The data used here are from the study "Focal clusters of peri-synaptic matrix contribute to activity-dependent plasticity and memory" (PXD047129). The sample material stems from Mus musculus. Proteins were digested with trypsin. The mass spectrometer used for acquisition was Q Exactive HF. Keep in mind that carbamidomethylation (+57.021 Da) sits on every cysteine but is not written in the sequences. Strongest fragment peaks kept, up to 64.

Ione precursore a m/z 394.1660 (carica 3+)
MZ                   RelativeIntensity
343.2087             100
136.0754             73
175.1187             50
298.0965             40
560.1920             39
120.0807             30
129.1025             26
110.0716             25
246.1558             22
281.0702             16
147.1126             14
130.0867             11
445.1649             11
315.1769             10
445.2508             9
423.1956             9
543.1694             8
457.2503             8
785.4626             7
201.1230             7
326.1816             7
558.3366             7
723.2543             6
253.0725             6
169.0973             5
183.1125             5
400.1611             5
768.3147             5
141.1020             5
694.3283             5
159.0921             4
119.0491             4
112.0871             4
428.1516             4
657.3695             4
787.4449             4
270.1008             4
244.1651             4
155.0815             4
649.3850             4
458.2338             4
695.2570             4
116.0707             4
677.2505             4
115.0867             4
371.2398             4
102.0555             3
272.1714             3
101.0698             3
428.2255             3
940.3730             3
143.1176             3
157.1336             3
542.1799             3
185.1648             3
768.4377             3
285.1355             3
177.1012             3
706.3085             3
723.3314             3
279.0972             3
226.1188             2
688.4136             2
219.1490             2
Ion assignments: [(175.1187, "y1 +R"), (246.1558, "y2 +A"), (343.2087, "y3 +P"), (458.2338, "y4 +D"), (298.0965, "b2 +CH"), (445.1649, "b3 +F"), (560.1920, "b4 +D"), (723.2543, "b5 +Y"), (326.1816, "y3-NH3"), (542.1799, "b4-H2O"), (270.1008, "a2"), (695.2570, "a5"), (141.1020, "PA-CO internal"), (169.0973, "PA internal"), (279.0972, "DY internal"), (285.1355, "HF internal"), (400.1611, "HFD internal"), (110.0716, "H immonium"), (112.0871, "R-NH3 immonium"), (120.0807, "F immonium"), (136.0754, "Y immonium")]
First choice: CHFDYDPAR
Confidence: 0.99
Theoretical neutral mass: 1179.4767 Da
Mass error: -0.5 ppm
Matched intensity: 65%